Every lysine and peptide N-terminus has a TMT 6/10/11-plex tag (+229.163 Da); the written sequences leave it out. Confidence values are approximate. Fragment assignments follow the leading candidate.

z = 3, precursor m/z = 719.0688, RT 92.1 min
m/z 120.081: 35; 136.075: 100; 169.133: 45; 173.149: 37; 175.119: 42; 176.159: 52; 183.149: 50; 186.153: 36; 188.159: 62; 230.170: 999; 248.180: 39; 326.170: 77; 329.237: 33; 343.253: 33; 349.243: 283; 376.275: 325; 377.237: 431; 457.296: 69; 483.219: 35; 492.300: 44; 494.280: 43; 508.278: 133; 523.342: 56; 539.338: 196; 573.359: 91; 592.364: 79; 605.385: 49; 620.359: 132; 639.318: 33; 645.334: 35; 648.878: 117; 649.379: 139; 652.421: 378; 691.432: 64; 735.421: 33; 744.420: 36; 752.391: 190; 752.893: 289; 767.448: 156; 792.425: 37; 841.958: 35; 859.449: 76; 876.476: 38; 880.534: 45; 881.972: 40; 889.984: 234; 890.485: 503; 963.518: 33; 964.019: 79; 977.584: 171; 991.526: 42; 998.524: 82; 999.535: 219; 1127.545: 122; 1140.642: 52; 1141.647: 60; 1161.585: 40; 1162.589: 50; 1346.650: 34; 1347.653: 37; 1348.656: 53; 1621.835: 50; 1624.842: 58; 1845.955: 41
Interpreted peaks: 376.275 (y1), 539.338 (y2), 652.421 (y3), 767.448 (y4), 880.534 (y5), 977.584 (y6), 1140.642 (y7), 648.878 (y8++), 889.984 (y13++), 377.237 (b1), 573.359 (b3), 744.420 (b5), 859.449 (b6), 508.278 (b7++), 752.391 (b11++), 998.524 (b7-NH3), 1161.585 (b8-NH3), 349.243 (a1), 326.170 (int. PID), 483.219 (int. PVGND), 639.318 (int. PVGNDR), 120.081 (F immonium), 136.075 (Y immonium), 230.170 (cleaved tag), 649.379 (y8++ iso1), 752.893 (b11++ iso1), 1141.647 (y7 iso1), 1162.589 (b8-NH3 iso1)
Top hit: FPVGNDRYPIDIYK, 99%
Modified residues: only the fixed ones; Calculated mass: 2154.1879 Da; Matched intensity: 66%; Bonds covered: 11 of 13; Organism: Drosophila melanogaster

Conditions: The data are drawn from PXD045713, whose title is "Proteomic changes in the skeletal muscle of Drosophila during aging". Organism: Drosophila melanogaster. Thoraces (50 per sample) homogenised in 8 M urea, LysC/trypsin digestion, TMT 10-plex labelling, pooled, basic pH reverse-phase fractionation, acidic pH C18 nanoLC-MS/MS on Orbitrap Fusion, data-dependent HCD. Experimental condition: run type: fraction series; strain: w1118; material: thorax (skeletal muscle), male; mixed conditions: age 1 week and 8 weeks; fraction: 4. The protease here was trypsin. These are HCD spectra acquired on Orbitrap Fusion.